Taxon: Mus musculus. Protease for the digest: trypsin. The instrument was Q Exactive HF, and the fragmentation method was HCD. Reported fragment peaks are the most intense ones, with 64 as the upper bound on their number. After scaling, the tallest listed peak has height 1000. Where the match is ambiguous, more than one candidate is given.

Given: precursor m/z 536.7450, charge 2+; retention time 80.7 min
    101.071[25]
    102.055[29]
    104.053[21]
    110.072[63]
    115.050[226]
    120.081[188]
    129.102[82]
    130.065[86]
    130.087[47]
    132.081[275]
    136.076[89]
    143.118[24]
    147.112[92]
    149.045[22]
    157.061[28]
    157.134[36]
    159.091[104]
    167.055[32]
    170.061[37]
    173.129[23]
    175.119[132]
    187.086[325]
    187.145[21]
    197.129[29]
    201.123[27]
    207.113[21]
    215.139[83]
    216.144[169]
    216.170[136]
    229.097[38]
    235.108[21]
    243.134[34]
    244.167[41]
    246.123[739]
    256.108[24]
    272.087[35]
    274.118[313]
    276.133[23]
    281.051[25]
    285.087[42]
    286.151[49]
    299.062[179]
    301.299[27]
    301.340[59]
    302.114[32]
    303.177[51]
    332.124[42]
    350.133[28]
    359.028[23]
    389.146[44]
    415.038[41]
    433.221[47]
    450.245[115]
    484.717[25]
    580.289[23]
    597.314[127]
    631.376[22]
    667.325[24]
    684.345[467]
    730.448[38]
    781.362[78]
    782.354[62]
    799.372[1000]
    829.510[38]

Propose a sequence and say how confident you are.
SWDSFFQR
Estimated confidence: almost certain
Close rivals: none in contention

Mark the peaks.
m/z 101.07: imm(Q)
m/z 120.08: imm(F)
m/z 159.09: imm(W)
m/z 175.12: y1
m/z 207.11: internal SF-CO
m/z 235.11: internal SF
m/z 246.12: a2
m/z 256.11: b2-H2O
m/z 274.12: b2
m/z 276.13: internal FQ
m/z 286.15: y2-NH3
m/z 302.11: internal WD
m/z 303.18: y2
m/z 332.12: internal DSF-H2O
m/z 350.13: internal DSF
m/z 389.15: b3
m/z 433.22: y3-NH3
m/z 450.25: y3
m/z 484.72: y7-NH3++
m/z 580.29: y4-NH3
m/z 597.31: y4
m/z 667.33: y5-NH3
m/z 684.35: y5
m/z 781.36: y6-H2O
m/z 799.37: y6

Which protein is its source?
2-oxoglutarate dehydrogenase-like, mitochondrial (Ogdhl, E9Q7L0), residues 69 to 76.

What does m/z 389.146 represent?
mz=389.146; ion=b3; description=the first 3 residues (SWD), charge 1+

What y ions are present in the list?
y1, y2, y3, y4, y5 and y6.